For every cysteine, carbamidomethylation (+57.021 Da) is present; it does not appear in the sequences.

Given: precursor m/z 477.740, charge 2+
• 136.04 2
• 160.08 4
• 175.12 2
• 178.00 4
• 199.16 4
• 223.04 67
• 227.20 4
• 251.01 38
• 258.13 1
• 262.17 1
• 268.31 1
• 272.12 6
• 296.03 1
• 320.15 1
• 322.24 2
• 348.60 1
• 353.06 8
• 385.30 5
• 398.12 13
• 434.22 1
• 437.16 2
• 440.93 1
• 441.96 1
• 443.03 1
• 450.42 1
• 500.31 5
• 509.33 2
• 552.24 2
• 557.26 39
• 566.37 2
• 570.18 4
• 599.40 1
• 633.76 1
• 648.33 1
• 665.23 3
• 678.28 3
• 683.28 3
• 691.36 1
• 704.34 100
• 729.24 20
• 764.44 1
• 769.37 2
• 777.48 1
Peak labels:
* 272.12 = y2 +PR
* 385.30 = y3 +L
* 500.31 = y4 +D
* 557.26 = y5 +G
* 704.34 = y6 +F
* 353.06 = y6^2
* 251.01 = b2 +SY
* 398.12 = b3 +F
* 570.18 = b5 +GD
* 683.28 = b6 +L
* 437.16 = b4-18
* 665.23 = b6-18
* 223.04 = a2
* 136.04 = immonium Y
Suggested sequence: SYFGDLPR
Probability correct: 0.99
Elemental formula: C44H63N11O13; Backbone bonds with an ion: 5 of 7; From protein: Insulinase (Peptidase M16) family protein (CGC20_0335, A0A3S7X938); Neutral mass: 953.465 Da; Order not shown by the fragments: S1-Y2, P7-R8

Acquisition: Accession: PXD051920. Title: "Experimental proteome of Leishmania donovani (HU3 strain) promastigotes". The origin of the sample is Leishmania donovani. Protein cleavage by trypsin. These spectra were measured on LTQ Orbitrap Velos. Fragment m/z values are accurate only to about 0.5.